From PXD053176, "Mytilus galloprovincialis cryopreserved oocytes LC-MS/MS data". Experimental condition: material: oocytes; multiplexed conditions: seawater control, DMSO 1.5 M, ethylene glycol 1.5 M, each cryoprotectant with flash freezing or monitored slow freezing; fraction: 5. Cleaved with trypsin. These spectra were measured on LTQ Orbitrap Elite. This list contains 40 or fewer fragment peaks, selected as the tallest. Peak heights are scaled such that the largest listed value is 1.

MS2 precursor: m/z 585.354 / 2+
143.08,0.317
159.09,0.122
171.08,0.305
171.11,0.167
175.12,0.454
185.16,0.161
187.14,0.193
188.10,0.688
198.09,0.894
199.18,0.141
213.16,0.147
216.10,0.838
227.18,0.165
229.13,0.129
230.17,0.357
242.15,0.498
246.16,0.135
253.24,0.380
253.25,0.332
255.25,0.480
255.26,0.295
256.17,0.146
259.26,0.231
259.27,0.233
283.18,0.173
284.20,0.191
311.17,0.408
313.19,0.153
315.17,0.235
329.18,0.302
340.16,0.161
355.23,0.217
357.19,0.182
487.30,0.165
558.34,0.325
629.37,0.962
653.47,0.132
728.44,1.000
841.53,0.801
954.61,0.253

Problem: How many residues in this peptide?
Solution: The peptide is 11 residues long.

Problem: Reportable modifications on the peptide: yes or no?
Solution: No, nothing to report.

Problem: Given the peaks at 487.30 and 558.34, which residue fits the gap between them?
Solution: The spacing comes out at 71.04. That corresponds to alanine (A), residue mass 71.04.

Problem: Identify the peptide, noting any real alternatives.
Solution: NTLLVAALQAR
ID confidence: 99%
Could also be: none close

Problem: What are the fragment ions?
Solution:
y(1) 175.12
y(2) 246.16
y(4) 487.30
y(5) 558.34
y(6) 629.37
y(7) 728.44
y(8) 841.53
y(9) 954.61
b(2) 216.10
b(3) 329.18
y(2)-NH3 229.13
y(3)-NH3 357.19
b(2)-H2O 198.09
b(3)-H2O 311.17
a(2) 188.10
internal-AA 143.08
internal-VA 171.11
internal-LV-CO 185.16
internal-LL-CO 199.18
internal-LV 213.16
internal-LL 227.18
internal-LQ 242.15
internal-AAL 256.17
internal-LVA 284.20
internal-ALQ 313.19
internal-LVAA 355.23